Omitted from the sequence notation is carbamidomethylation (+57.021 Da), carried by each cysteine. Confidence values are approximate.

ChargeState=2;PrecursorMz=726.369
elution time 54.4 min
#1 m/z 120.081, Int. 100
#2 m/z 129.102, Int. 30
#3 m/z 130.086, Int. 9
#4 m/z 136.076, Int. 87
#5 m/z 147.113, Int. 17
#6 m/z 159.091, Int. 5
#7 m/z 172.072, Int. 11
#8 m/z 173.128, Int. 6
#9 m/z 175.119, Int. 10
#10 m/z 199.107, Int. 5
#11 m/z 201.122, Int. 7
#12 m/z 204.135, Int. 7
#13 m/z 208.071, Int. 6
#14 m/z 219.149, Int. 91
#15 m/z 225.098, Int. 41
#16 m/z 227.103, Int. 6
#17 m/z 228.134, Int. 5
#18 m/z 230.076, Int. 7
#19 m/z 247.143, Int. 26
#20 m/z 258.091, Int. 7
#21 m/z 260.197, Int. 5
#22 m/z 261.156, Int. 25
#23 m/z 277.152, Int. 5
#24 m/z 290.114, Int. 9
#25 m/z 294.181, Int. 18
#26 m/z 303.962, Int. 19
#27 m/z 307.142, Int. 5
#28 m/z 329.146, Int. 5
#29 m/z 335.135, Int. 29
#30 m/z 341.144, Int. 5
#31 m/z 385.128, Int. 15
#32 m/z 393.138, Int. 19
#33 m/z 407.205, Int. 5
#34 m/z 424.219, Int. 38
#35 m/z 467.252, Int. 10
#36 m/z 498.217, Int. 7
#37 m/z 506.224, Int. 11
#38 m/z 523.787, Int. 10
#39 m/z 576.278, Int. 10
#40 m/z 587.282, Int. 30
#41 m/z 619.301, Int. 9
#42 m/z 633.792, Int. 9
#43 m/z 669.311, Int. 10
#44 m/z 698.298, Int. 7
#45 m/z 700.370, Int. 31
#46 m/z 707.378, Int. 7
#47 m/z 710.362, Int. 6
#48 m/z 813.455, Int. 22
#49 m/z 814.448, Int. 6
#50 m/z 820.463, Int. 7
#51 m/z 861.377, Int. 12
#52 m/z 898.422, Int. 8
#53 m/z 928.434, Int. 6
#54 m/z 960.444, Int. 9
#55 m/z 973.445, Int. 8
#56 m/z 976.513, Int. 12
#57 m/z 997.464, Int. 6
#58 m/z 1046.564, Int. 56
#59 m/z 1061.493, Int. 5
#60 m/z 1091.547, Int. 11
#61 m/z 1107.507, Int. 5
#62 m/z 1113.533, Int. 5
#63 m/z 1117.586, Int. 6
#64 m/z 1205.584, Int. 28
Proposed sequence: FVNDYILYYGGK, 99%
Modified residues: none
Elemental formula: C71H98N14O19
Intensity explained: 57%
Bonds covered: 10 of 11
Protein: Protein FRA10AC1 (FRA10AC1, Q70Z53)
Protein positions: 80-91
Precursor neutral mass: 1450.723 Da
Residues the ladder does not order: F1-V2
Peak annotations: 120.081 [immonium F]; 219.149 [a2+]; 136.076 [immonium Y]; 424.219 [y4+]; 700.370 [y6+]; 587.282 [y5+]; 129.102 [y1-H2O+]; 1205.584 [y10+]; 247.143 [b2+]; 261.156 [y3+]; 813.455 [y7+]; 393.138 [int NDY]; 147.113 [y1+]; 976.513 [y8+]; 1091.547 [y9+]; 506.224 [int NDYI]; 130.086 [y1-NH3+]; 230.076 [int ND]; 204.135 [y2+]; 329.146 [int VND]

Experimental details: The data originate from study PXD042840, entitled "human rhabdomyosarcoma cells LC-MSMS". Source organism: Homo sapiens. Conditions of this sample: strain: RD cell line; EV-A71 strain H; material: cells; medium: DMEM with 2% FBS; treatment: EV-A71 infection + Pien Tze Huang; dose: 20 µg/mL Pien Tze Huang; MOI 0.01; time: 24 h. Proteins were proteolysed with trypsin. The measurements used Q Exactive HF as the mass spectrometer and HCD for fragmentation.